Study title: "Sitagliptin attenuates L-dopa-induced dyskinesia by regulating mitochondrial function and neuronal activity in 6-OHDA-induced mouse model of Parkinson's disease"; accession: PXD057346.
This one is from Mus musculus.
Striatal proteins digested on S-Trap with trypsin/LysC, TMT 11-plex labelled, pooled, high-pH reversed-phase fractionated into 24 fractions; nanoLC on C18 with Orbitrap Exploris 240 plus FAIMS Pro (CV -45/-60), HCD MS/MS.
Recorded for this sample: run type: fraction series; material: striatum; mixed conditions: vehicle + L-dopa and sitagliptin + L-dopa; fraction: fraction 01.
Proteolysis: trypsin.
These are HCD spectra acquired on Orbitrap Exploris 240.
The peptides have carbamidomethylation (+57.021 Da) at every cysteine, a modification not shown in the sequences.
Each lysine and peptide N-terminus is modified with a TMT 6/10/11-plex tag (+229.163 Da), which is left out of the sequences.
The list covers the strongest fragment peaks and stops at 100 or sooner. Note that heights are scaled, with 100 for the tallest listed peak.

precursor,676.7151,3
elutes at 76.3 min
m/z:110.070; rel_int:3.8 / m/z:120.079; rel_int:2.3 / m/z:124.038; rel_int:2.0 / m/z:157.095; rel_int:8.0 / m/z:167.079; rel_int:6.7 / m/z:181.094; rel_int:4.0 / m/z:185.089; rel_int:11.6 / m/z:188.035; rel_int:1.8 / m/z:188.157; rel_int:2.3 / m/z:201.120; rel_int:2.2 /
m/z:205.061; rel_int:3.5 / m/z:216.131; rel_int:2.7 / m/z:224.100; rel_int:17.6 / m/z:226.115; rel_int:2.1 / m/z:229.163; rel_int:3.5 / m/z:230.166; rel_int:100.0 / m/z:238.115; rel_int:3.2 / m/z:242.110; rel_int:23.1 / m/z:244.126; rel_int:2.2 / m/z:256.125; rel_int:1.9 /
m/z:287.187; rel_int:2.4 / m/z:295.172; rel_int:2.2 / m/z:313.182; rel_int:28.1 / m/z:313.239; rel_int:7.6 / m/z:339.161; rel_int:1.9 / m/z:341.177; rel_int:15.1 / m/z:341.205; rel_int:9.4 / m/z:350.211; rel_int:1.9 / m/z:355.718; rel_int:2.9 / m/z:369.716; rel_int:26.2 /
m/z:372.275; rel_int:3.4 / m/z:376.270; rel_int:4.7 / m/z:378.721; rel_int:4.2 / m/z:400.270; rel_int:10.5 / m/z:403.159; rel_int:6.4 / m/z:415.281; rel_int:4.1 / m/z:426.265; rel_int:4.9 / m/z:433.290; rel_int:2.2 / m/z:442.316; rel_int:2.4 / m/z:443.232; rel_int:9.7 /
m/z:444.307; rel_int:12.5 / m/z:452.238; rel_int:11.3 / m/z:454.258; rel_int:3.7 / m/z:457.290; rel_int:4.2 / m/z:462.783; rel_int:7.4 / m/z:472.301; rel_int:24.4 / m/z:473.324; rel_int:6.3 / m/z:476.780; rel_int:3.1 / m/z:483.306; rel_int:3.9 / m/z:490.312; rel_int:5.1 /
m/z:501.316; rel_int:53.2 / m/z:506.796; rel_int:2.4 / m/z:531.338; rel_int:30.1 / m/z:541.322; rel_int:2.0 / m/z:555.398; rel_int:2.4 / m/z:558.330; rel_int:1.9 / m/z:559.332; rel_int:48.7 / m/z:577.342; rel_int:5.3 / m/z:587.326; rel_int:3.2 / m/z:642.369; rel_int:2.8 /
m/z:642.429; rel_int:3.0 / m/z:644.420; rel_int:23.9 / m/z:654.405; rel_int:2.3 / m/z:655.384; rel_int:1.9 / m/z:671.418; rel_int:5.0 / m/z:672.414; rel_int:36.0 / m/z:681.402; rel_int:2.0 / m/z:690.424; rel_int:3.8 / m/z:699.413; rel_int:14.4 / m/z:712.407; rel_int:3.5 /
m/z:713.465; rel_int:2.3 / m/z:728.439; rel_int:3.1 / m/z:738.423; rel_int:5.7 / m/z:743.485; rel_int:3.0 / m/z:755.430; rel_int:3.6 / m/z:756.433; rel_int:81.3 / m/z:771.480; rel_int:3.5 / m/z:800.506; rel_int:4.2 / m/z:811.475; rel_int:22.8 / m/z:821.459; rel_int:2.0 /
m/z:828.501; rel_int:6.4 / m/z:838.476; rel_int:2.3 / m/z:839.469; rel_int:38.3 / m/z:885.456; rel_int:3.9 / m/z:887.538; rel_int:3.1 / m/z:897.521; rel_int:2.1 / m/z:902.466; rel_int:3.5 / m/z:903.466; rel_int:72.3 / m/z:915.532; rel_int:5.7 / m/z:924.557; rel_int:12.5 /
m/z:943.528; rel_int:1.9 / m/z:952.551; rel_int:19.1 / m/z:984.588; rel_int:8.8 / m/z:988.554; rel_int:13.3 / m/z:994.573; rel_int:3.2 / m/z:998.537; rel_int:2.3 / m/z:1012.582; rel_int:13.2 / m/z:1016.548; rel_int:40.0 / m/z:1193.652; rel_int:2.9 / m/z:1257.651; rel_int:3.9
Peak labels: no assignments
Candidates, best first: no confident match